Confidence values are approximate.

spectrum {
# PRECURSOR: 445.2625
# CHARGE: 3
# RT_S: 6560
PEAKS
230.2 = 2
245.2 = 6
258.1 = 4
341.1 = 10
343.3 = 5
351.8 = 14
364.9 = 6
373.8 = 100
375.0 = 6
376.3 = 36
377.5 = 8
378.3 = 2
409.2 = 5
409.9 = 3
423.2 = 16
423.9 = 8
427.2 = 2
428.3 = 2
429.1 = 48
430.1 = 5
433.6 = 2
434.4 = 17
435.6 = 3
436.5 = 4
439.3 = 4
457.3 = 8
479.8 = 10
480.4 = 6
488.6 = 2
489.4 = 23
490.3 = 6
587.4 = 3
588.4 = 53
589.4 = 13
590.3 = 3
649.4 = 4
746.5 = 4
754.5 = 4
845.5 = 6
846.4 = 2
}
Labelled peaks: 245.2 -> y(2)²⁺, 343.3 -> b(4)²⁺, 373.8 -> y(4)²⁺, 376.3 -> y(1), 377.5 -> y(1) 13C, 423.2 -> b(5)²⁺, 457.3 -> b(2), 479.8 -> b(6)²⁺, 489.4 -> y(2), 490.3 -> y(2) 13C, 588.4 -> b(3), 589.4 -> b(3) 13C, 649.4 -> y(3), 746.5 -> y(4), 845.5 -> b(5), 846.4 -> b(5) 13C
Rank 1: [TMT6plex]-VQMPC[Carbamidomethyl]LK[TMT6plex] [0.99]
PTMs: a TMT 6/10/11-plex tag on the N-terminus, carbamidomethylation on C5 and a TMT 6/10/11-plex tag on K7
Formula: C53[13C]8H106N12[15N]2O14S2
Share of listed intensity explained: 65%
Protein match: Protein AHNAK2 (AHNAK2, Q8IVF2)
Taxon: Homo sapiens
Neutral mass: 1332.766 Da
Order not fixed by the main ion series: V1-Q2

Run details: Sample origin: Homo sapiens. Enzyme: trypsin. Fragmentation was carried out by CID, with Orbitrap Fusion as the instrument. The fragment scans are low resolution (about ±0.5 m/z).